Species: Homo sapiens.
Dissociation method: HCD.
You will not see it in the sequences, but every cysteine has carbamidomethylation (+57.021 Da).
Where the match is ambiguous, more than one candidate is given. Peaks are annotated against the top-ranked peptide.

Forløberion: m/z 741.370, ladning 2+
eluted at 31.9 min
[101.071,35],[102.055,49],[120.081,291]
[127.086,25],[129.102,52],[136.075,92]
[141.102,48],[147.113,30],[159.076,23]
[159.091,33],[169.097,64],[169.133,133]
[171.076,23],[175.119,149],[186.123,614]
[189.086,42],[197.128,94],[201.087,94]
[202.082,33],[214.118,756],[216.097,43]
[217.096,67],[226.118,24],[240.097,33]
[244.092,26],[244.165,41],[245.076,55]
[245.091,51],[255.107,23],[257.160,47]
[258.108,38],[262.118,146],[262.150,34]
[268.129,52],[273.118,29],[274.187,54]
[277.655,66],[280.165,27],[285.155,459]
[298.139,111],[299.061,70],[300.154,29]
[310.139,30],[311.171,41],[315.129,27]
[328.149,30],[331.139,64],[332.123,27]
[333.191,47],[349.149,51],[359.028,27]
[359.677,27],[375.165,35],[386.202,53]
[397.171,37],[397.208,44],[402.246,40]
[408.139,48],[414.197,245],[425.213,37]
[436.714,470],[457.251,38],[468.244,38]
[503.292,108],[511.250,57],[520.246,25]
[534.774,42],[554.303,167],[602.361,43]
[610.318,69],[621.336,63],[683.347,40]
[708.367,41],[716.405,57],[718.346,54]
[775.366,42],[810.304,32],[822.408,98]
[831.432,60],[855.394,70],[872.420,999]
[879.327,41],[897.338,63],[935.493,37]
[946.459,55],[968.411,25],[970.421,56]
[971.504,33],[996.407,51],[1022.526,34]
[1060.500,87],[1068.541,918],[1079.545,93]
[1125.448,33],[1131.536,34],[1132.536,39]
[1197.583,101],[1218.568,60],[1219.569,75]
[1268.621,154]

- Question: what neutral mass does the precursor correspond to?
  (m/z − 1.00728) × 2 = 1480.725 Da.

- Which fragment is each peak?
  y1+ +R at 175.119, y6+ at 520.246, y8+ +PT at 718.346, y8++ at 359.677, y9+ +G at 775.366, y10+ +P at 872.420, y10++ at 436.714, y12+ +PV at 1068.541, y12++ at 534.774, y13+ +E at 1197.583, y14+ +A at 1268.621, b2+ +NV at 214.118, b3+ +A at 285.155, b4+ +E at 414.197, b5+ +P at 511.250, b6+ +V at 610.318, y10-NH3+ at 855.394, b3-NH3+ at 268.129, b4-NH3+ at 397.171, a2+ at 186.123, a3+ at 257.160, a4+ at 386.202, int(TG) at 159.076, int(PV-CO) at 169.133, int(PV) at 197.128, int(AE) at 201.087, int(GGS) at 202.082, int(TGG) at 216.097, int(AEP) at 298.139, int(VAE) at 300.154, int(VAEP) at 397.208, imm(E) at 102.055

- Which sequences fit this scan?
  NVAEPVPGPTGGSSGR
Match confidence: 0.99

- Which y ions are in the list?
  y1, y6, y8, y9, y10, y12, y13 and y14.